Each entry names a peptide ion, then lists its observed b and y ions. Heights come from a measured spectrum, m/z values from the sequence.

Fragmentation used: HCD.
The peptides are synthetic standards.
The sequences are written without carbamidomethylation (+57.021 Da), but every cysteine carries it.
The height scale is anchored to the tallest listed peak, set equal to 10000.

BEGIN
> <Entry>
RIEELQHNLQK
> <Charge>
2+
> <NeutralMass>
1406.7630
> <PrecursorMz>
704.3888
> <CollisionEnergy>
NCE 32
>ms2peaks
147.1128 | 1664 [y1]
275.1714 | 1592 [y2]
388.2554 | 1146 [y3]
399.2350 | 387 [b3]
453.7432 | 2832 [b7^2]
502.2984 | 856 [y4]
510.7647 | 10000 [b8^2]
528.2776 | 1056 [b4]
567.3067 | 5410 [b9^2]
631.3360 | 3757 [b10^2]
639.3573 | 809 [y5]
641.3617 | 1127 [b5]
769.4203 | 3333 [b6]
906.4792 | 1853 [b7]
1020.5221 | 1852 [b8]
1133.6062 | 1727 [b9]
END

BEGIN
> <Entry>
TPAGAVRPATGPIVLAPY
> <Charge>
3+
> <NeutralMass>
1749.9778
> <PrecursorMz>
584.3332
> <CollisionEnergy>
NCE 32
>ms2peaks
182.0812 | 619 [y1]
199.1077 | 662 [b2]
270.1448 | 379 [b3]
279.1339 | 10000 [y2]
327.1663 | 177 [b4]
350.1711 | 569 [y3]
398.2034 | 282 [b5]
490.2696 | 252 [b11^2]
497.2718 | 216 [b6]
538.7960 | 120 [b12^2]
595.3380 | 826 [b13^2]
644.8723 | 1643 [b14^2]
653.3729 | 714 [b7]
701.4142 | 578 [b15^2]
736.9328 | 326 [b16^2]
821.4628 | 112 [b9]
979.5320 | 170 [b11]
END

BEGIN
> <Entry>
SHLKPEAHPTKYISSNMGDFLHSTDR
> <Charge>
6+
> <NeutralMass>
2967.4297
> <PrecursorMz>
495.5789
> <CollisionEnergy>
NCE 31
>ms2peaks
175.1190 | 1870 [y1]
225.0982 | 585 [b2]
290.1459 | 151 [y2]
308.1459 | 3586 [y5^2]
338.1823 | 290 [b3]
364.6879 | 1388 [y6^2]
382.2085 | 141 [b7^2]
391.1936 | 878 [y3]
393.5135 | 125 [y10^3]
438.2221 | 2429 [y7^2]
450.7379 | 300 [b8^2]
463.9140 | 232 [b12^3]
478.2256 | 5405 [y4]
495.7356 | 4226 [y8^2]
524.2463 | 10000 [y9^2]
530.6193 | 280 [b14^3]
559.6300 | 324 [b15^3]
589.7666 | 1558 [y10^2]
597.6443 | 442 [b16^3]
613.8356 | 333 [b11^2]
615.2845 | 5620 [y5]
695.3673 | 395 [b12^2]
728.3686 | 1272 [y6]
751.9094 | 556 [b13^2]
795.4254 | 287 [b14^2]
875.4370 | 388 [y7]
1047.4854 | 226 [y9]
1047.5073 | 226 [b19^2]
END

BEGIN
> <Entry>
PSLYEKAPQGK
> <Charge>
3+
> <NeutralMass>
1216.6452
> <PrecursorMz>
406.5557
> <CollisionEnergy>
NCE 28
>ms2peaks
147.1128 | 2192 [y1]
185.0921 | 3660 [b2]
204.1343 | 1676 [y2]
215.1264 | 2017 [y4^2]
250.6450 | 817 [y5^2]
298.1761 | 1874 [b3]
314.6925 | 1154 [y6^2]
332.1928 | 1159 [y3]
395.2107 | 2556 [b7^2]
429.2456 | 9644 [y4]
460.7455 | 3271 [y8^2]
461.2395 | 2683 [b4]
500.2827 | 4387 [y5]
517.2875 | 3496 [y9^2]
560.8035 | 10000 [y10^2]
590.2820 | 1705 [b5]
718.3770 | 1104 [b6]
757.4203 | 1383 [y7]
920.4836 | 1080 [y8]
END

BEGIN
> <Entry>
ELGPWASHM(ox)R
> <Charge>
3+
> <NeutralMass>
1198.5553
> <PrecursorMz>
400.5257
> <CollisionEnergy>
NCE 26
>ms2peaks
175.1190 | 1190 [y1]
230.1103 | 341 [y3^2]
243.1339 | 236 [b2]
273.6263 | 869 [y4^2]
309.1448 | 3254 [y5^2]
322.1544 | 564 [y2]
402.1845 | 5674 [y6^2]
450.7109 | 3796 [y7^2]
459.2133 | 822 [y3]
479.2216 | 10000 [y8^2]
546.2453 | 2612 [y4]
617.2824 | 2964 [y5]
803.3617 | 1268 [y6]
END

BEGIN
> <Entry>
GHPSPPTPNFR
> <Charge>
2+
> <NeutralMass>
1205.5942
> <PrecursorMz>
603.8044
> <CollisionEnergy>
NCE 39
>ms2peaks
175.1190 | 797 [y1]
195.0876 | 10000 [b2]
292.1404 | 252 [b3]
317.6690 | 59 [y5^2]
322.1874 | 201 [y2]
366.1954 | 706 [y6^2]
379.1725 | 370 [b4]
414.7218 | 4541 [y7^2]
436.2303 | 55 [y3]
533.2831 | 1489 [y4]
634.3307 | 450 [y5]
731.3835 | 3264 [y6]
828.4363 | 3835 [y7]
915.4683 | 1411 [y8]
1012.5211 | 7466 [y9]
END

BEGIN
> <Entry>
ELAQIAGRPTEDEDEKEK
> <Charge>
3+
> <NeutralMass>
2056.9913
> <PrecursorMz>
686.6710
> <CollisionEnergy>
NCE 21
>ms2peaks
147.1128 | 108 [y1]
243.1339 | 1499 [b2]
314.1711 | 690 [b3]
389.1849 | 141 [y6^2]
404.2504 | 116 [y3]
420.2403 | 284 [b8^2]
442.2296 | 1123 [b4]
446.6984 | 150 [y7^2]
533.2930 | 137 [y4]
555.3137 | 1031 [b5]
610.2699 | 298 [y10^2]
626.3508 | 579 [b6]
648.3199 | 120 [y5]
688.3204 | 298 [y11^2]
716.8312 | 4363 [y12^2]
752.3497 | 10000 [y13^2]
763.3601 | 122 [b14^2]
777.3625 | 113 [y6]
808.8917 | 5254 [y14^2]
839.4734 | 78 [b8]
872.9210 | 2310 [y15^2]
892.3894 | 127 [y7]
908.4396 | 4067 [y16^2]
956.4501 | 192 [b17^2]
1219.5325 | 318 [y10]
END

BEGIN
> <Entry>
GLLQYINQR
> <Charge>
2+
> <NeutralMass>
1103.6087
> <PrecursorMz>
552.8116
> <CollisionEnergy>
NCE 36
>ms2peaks
171.1128 | 1730 [b2]
175.1190 | 1108 [y1]
265.6559 | 79 [y4^2]
284.1969 | 980 [b3]
303.1775 | 720 [y2]
347.1876 | 26 [y5^2]
411.2169 | 37 [y6^2]
412.2554 | 124 [b4]
417.2205 | 3032 [y3]
530.3045 | 4158 [y4]
575.3188 | 101 [b5]
693.3679 | 10000 [y5]
821.4265 | 6079 [y6]
934.5105 | 2009 [y7]
END

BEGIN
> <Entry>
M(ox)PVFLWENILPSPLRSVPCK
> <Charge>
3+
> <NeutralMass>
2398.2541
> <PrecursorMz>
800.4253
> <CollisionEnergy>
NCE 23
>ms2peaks
147.1128 | 369 [y1]
245.0954 | 3306 [b2]
307.1435 | 308 [y2]
344.1638 | 5288 [b3]
404.1962 | 3352 [y3]
478.7709 | 201 [y8^2]
491.2323 | 2195 [b4]
522.2869 | 212 [y9^2]
570.8134 | 10000 [y10^2]
604.3163 | 2688 [b5]
627.3553 | 3887 [y11^2]
683.8974 | 1014 [y12^2]
740.9189 | 2971 [y13^2]
790.3956 | 1344 [b6]
805.4402 | 4951 [y14^2]
898.4798 | 7334 [y15^2]
919.4382 | 812 [b7]
955.0219 | 5830 [y16^2]
956.5346 | 1747 [y8]
998.5399 | 1704 [b17^2]
1028.5560 | 8711 [y17^2]
1033.4812 | 2722 [b8]
1078.0902 | 2703 [y18^2]
1126.6167 | 1355 [y19^2]
1140.6194 | 7427 [y10]
1146.5652 | 2186 [b9]
1253.7035 | 413 [y11]
1259.6493 | 1223 [b10]
END

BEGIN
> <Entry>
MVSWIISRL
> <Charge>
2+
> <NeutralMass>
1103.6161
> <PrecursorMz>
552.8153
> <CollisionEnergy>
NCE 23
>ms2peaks
132.1019 | 1575 [y1]
231.1162 | 3350 [b2]
318.1482 | 1163 [b3]
375.2350 | 1528 [y3]
487.2680 | 405 [b8^2]
488.3191 | 4465 [y4]
601.4032 | 4363 [y5]
787.4825 | 1893 [y6]
874.5145 | 10000 [y7]
973.5829 | 1088 [y8]
END